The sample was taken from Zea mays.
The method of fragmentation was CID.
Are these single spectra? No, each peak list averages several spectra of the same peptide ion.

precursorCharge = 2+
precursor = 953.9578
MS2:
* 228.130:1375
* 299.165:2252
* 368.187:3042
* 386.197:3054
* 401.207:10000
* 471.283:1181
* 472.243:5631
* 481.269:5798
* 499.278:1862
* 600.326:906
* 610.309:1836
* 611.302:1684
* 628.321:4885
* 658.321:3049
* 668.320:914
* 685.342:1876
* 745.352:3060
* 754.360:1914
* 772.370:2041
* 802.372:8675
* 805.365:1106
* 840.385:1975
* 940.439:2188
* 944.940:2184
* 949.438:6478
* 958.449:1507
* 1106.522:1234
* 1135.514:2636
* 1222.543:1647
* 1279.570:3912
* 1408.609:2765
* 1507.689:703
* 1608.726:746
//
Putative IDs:
- NLASIEGSWFGSWAPER	very strong, 99%
Explained intensity: 95%
Order not shown by the fragments: N1-L2, P15-R17
Assignments:
  228.130 b2
  299.165 b3
  368.187 b4-H2O
  386.197 b4
  401.207 y3
  471.283 a5
  472.243 y4
  481.269 b5-H2O
  499.278 b5
  600.326 a6
  610.309 b6-H2O
  628.321 b6
  658.321 y5
  668.320 b7-NH3
  685.342 b7
  745.352 y6
  754.360 b8-H2O
  772.370 b8
  802.372 y7
  840.385 y15²⁺
  940.439 b9-H2O
  944.940 parent-H2O²⁺
  949.438 y8
  958.449 b9
  1135.514 y9
  1222.543 y10
  1279.570 y11
  1408.609 y12
  1608.726 y14